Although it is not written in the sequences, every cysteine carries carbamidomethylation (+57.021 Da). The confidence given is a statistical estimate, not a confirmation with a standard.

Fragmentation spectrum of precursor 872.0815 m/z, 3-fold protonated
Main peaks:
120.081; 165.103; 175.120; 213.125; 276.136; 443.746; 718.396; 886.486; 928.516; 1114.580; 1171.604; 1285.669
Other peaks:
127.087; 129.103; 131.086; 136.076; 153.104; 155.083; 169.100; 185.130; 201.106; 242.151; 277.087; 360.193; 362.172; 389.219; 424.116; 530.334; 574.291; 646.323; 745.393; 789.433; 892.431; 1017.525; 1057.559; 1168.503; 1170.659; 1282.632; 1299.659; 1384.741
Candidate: FQLQEVM(+15.99)M(+15.99)EFQGPMPAGMLIER
Match confidence: confident, 99%
Close rivals: none
Molecular formula: C114H180N28O34S4
Calculated mass: 2613.2100 Da
Mass error: +4.9 ppm
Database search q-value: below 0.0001
Taxon: Homo sapiens
Identified fragments: 175.120: y1, 530.334: y4, 718.396: y6, 789.433: y7, 886.486: y8, 443.746: y8^2+, 1017.525: y9, 1114.580: y10, 1171.604: y11, 1299.659: y12, 276.136: b2, 389.219: b3, 646.323: b5, 745.393: b6, 892.431: b7, 1168.503: b9, 1282.632: y12-NH3, 127.087: int(GP-CO), 155.083: int(GP), 169.100: int(PA), 242.151: int(QL), 277.087: int(M(+15.99)E), 120.081: immonium F

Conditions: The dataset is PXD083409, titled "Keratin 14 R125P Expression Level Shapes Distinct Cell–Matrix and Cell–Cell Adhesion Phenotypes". Organism(s): Homo sapiens. Sample conditions: material: integrin adhesion complexes from keratinocytes; time: 72 h culture; extract: DTBP-crosslinked integrin adhesion complex isolation, in-gel trypsin digestion. The digest was prepared with trypsin. Data were collected on Q Exactive HF.